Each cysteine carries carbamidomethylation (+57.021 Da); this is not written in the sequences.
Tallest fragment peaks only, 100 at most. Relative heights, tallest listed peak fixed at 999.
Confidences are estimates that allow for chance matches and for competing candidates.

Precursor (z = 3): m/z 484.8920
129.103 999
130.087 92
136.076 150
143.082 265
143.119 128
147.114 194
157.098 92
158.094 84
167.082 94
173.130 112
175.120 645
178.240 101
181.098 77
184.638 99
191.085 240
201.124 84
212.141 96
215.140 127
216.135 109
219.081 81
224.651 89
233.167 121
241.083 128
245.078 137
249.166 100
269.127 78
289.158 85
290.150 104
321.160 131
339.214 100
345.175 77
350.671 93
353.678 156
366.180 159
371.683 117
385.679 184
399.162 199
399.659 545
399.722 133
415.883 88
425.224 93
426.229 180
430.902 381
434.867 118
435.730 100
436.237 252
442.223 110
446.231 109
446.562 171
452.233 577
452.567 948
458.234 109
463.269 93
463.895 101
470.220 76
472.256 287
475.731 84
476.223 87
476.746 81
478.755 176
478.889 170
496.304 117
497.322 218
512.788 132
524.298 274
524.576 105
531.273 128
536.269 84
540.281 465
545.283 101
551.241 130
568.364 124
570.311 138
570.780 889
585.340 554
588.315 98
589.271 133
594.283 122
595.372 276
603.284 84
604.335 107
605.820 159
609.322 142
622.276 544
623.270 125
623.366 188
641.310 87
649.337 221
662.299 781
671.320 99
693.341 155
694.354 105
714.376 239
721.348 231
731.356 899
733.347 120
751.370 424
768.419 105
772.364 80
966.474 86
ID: M[Oxidation]KLDHELS[Phospho]LDR
Reliability: 0.99
Elemental formula: C57H98N17O23PS; Calculated monoisotopic mass: 1451.6480 Da; Intensity explained: 27%; Bond coverage: 6 of 10; Protein match: DmX-like protein 2 (Dmxl2, Q8BPN8); Position in protein: 444-454; Taxon: Mus musculus
Assignments:
- 452.567: parent-H3PO4(3+)+i
- 175.120: y1
- 452.233: parent-H3PO4(3+)
- 585.340: y5-H3PO4
- 540.281: y9-H3PO4(2+)
- 472.256: y4-H3PO4
- 714.376: y6-H3PO4
- 385.679: b6(2+)
- 426.229: y7-H3PO4(2+)
- 478.889: parent-H2O(3+)
- 366.180: LDH internal
- 589.271: y9(2+)
- 321.160: b5(2+)
- 442.223: b7(2+)
- 604.335: y10-H3PO4(2+)
- 290.150: y2
- 212.141: b2-CH4SO
- 641.310: b5
- 966.474: y8-H3PO4
- 158.094: y1-NH3

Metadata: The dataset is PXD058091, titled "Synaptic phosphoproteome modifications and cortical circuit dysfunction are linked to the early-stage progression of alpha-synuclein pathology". Source organism: Mus musculus. Experimental condition: strain: C57; material: sensorimotor cortex homogenate; treatment: alpha-synuclein preformed fibrils; time: 3 months post-injection; extract: phosphopeptide enrichment (PolyMAC). The digestion used trypsin. Fragmentation was carried out by HCD, with Orbitrap Fusion Lumos as the instrument.